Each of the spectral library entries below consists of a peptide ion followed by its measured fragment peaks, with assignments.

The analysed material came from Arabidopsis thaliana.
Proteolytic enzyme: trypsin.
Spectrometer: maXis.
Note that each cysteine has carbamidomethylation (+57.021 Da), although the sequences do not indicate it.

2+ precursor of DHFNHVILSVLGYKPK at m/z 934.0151
253.094 15 b2
400.161 25 b3
467.261 28
514.203 30 b4
520.309 34
535.325 19 y4
566.326 31
592.343 14 y5
651.260 43 b5
666.854 19 b12 2+
705.429 17 y6
749.359 24
750.330 46 b6
763.407 38
807.974 17 y14 2+
812.937 14
850.434 96
863.416 32 b7
876.502 99 y15 2+
901.464 21
906.349 15
916.427 15
925.010 24 parent-H2O 2+
925.504 100 parent-NH3 2+
925.932 37
931.511 90
935.937 30
937.937 18
938.469 52
938.504 28
963.526 32
976.503 24 b8
1000.414 24
1004.615 18 y9
1117.692 37 y10
1273.665 43
1332.701 14 b12
1467.873 19 y13
1495.769 19 b13
1623.870 16 b14
ID confidence: 99%

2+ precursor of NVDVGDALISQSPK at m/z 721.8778
214.119 35 b2
244.164 16 y2
257.126 32
298.167 15
304.130 15
325.191 16
329.145 60 b3
331.197 20 y3
341.216 22
342.211 31
343.164 22 internal VGDA
370.208 38
388.216 17
442.249 18
456.227 17
483.292 17
490.260 28
546.282 25 y5
583.272 14
587.228 16
605.284 18
653.289 14 b7-H2O
654.346 17
659.372 40 y6
719.365 36
742.405 14
775.407 28
832.407 28
833.398 21
843.495 21 y8
963.447 100
1006.549 43
1015.545 55 y10
1076.528 26
1114.609 25 y11
1160.507 23
1212.591 21 y12-NH3
1225.510 18
1229.639 30 y12
1230.637 34 y12 isotope
ID confidence: 99%